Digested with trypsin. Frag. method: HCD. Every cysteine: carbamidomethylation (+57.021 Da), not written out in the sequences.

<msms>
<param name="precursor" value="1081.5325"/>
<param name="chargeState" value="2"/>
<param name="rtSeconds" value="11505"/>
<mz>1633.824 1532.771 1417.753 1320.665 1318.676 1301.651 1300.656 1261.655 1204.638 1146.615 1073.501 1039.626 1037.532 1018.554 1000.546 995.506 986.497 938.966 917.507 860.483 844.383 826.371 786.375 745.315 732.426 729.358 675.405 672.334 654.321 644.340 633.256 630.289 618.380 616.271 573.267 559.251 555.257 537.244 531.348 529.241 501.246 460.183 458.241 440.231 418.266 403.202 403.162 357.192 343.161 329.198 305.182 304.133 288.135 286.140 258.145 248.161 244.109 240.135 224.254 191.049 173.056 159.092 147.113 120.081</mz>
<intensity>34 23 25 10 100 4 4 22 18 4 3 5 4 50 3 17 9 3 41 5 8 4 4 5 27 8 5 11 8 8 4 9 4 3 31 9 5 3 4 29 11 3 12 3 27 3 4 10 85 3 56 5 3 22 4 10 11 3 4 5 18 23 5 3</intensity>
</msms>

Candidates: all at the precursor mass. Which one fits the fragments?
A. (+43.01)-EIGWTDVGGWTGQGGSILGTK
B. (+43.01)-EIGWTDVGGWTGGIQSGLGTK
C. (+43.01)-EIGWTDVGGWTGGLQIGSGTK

It is A, (+43.01)-EIGWTDVGGWTGQGGSILGTK. How many b and y ions match? 26 for A, 22 for B and 21 for C.

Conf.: 99%
Matched peaks:
- 147.11: y1
- 159.09: imm(W)
- 173.06: b1
- 244.11: internal GW
- 248.16: y2
- 258.15: a2
- 286.14: b2
- 288.14: internal WT
- 305.18: y3
- 343.16: b3
- 357.19: internal IGW
- 403.16: internal WTD
- 418.27: y4
- 458.24: internal IGWT
- 460.18: internal GWTD
- 501.25: a4
- 529.24: b4
- 531.35: y5
- 618.38: y6
- 630.29: b5
- 675.41: y7
- 732.43: y8
- 745.32: b6
- 826.37: b7-H2O
- 844.38: b7
- 860.48: y9
- 917.51: y10
- 938.97: y19++
- 986.50: y20-H2O++
- 995.51: y20++
- 1000.55: y11-H2O
- 1018.55: y11
- 1204.64: y12
- 1261.66: y13
- 1300.66: y14-H2O
- 1301.65: y14-NH3
- 1318.68: y14
- 1417.75: y15
- 1532.77: y16
- 1633.82: y17